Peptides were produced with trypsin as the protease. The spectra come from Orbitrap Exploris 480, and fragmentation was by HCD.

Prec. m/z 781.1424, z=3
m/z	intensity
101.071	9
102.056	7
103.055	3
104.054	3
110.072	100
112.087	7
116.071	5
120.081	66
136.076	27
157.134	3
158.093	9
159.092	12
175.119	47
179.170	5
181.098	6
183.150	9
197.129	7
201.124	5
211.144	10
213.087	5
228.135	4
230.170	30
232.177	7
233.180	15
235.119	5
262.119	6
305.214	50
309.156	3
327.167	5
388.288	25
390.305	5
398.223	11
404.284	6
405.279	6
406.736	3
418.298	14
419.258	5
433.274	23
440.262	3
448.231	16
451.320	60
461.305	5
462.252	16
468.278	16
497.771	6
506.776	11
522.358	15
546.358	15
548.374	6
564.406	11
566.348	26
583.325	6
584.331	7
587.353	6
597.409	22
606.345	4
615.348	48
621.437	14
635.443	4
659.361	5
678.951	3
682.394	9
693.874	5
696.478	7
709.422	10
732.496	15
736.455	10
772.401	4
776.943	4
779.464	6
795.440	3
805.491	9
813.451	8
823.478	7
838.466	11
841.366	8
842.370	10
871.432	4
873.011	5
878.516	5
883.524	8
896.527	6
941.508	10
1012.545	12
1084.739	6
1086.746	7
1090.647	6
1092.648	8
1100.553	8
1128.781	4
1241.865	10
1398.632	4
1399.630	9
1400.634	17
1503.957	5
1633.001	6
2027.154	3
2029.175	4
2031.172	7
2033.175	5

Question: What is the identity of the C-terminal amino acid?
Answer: Arginine (R)

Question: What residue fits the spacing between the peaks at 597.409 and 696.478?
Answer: That is a gap of 99.069, so it matches valine (V) (residue mass 99.068).

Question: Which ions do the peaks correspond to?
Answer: {"y_1 +R": 175.119, "y_5": 597.409, "y_6 +V": 696.478, "y_7 +K[TMTpro]": 1128.781, "y_8 +I": 1241.865, "y_8 2+": 621.437, "y_9 2+ +D": 678.951, "y_10 +F": 1503.957, "y_11 +E": 1633.001, "b_1 +[TMTpro]-Q": 433.274, "b_2 +L": 546.358, "b_3 +Y": 709.422, "b_4 +E": 838.466, "b_6 +FD": 1100.553, "b_8 2+ +IK[TMTpro]": 823.478, "b_9 2+ +V": 873.011, "y_1-NH3": 158.093, "a_1": 405.279, "Imm-Q": 101.071, "Imm-E": 102.056, "Imm-R-NH3": 112.087, "Imm-F": 120.081, "Imm-Y": 136.076, "tag ion": 305.214}

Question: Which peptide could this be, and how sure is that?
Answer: [TMTpro]-QLYEFDIK[TMTpro]VPLLVR [0.99]

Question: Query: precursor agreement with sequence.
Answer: Error -0.5 ppm vs. calculated m/z 781.1428.

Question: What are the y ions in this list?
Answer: y1, y5, y6, y7, y8, y9, y10 and y11.

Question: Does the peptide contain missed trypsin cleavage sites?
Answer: Yes, 1; the enzyme did not cut after K8.